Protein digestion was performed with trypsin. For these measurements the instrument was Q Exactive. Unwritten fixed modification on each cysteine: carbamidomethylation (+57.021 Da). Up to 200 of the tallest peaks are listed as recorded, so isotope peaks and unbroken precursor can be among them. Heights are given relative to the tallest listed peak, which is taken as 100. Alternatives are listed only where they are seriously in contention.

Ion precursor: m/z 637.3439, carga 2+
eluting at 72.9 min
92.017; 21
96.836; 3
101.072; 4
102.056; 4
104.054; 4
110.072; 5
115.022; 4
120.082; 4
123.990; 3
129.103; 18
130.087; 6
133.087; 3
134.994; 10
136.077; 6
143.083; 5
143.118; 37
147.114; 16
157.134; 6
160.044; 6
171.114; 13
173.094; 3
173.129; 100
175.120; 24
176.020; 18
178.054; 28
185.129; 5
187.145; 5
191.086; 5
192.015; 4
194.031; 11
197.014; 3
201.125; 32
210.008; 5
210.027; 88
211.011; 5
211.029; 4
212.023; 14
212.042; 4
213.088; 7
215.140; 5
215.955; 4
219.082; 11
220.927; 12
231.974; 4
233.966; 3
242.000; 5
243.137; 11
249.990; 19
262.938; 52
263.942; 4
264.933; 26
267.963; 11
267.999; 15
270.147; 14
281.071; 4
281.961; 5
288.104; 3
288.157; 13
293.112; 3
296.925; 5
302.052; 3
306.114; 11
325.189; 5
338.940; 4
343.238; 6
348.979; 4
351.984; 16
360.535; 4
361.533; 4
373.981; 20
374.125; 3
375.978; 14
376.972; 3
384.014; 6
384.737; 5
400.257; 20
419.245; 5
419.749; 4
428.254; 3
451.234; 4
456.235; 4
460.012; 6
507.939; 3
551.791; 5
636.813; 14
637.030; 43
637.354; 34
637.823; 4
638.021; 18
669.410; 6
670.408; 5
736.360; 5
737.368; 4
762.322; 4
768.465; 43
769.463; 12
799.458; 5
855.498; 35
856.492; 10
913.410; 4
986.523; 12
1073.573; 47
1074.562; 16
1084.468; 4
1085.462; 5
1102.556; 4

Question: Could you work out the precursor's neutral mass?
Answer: 1272.673 Da = 2 × (m/z − 1.00728).

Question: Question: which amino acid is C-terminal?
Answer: Lysine, i.e. K.

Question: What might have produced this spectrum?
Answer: SISMSPASIGPVK
Estimated confidence: 99%

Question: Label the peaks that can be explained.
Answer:
ion	m/z
imm. M	104.054
y(1)-H2O	129.103
y(1)-NH3	130.087
y(1)	147.114
a(2)	173.129
b(2)	201.125
b(3)-H2O	270.147
internal-SMS-H2O	288.104
b(3)	288.157
internal-SMS	306.114
y(3)	343.238
y(8)²⁺	384.737
y(4)	400.257
y(9)-H2O²⁺	419.245
y(9)-H2O²⁺ M+1	419.749
y(9)²⁺	428.254
y(8)	768.465
y(8) M+1	769.463
y(9)	855.498
y(11)	1073.573

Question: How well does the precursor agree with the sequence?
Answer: Error -1.2 ppm vs. calculated m/z 637.3447.

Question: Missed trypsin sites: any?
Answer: Zero missed sites.

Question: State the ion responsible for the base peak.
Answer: m/z: 173.129 | Ion: a(2) | Description: the first 2 residues (SI), charge 1+, minus CO